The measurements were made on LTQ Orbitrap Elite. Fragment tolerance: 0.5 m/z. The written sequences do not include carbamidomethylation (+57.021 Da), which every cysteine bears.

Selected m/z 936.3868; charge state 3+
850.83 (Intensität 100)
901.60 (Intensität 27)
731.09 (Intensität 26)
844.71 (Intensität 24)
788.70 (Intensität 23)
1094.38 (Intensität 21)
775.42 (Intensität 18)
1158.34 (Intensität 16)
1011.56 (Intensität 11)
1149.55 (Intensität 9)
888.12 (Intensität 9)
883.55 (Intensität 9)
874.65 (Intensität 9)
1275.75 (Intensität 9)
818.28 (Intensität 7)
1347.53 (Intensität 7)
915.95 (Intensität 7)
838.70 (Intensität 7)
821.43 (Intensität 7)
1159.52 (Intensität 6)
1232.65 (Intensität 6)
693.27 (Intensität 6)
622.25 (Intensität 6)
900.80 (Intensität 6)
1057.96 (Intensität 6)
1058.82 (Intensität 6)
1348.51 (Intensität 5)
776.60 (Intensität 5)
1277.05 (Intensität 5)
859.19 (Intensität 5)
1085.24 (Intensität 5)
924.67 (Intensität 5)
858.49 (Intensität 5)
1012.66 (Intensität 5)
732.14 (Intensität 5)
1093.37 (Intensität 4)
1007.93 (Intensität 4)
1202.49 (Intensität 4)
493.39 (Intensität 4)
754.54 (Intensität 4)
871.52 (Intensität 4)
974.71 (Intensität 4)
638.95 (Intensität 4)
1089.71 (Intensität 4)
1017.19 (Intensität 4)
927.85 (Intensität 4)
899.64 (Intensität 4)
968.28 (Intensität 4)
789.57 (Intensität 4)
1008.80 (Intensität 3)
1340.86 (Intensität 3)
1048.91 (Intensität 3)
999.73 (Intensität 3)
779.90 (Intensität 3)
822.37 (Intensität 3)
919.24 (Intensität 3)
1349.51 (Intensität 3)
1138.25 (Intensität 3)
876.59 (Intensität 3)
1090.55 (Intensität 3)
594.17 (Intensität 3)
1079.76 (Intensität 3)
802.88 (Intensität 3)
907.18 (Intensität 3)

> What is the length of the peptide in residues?
23 residues long.

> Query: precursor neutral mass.
Neutral mass = 3 × (m/z − 1.00728) = 2806.139 Da.

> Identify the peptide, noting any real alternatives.
1. [Ammonia-loss]-CDPHEATCYDDGKTYHVGEQWQK (99%)

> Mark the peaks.
y6 (775.42) | y7 (874.65) | y8 (1011.56) | y10 (1275.75) | y12 2+ (731.09) | y13 2+ (788.70) | y19 2+ (1158.34) | y21 3+ (850.83) | b5 (622.25) | b6 (693.27) | b11 (1347.53) | y6 iso1 (776.60) | y8 iso1 (1012.66) | b11 iso1 (1348.51)

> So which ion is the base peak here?
m/z 850.83 corresponds to y21 3+, i.e. the last 21 residues (PHEATCYDDGKTYHVGEQWQK), charge 3+.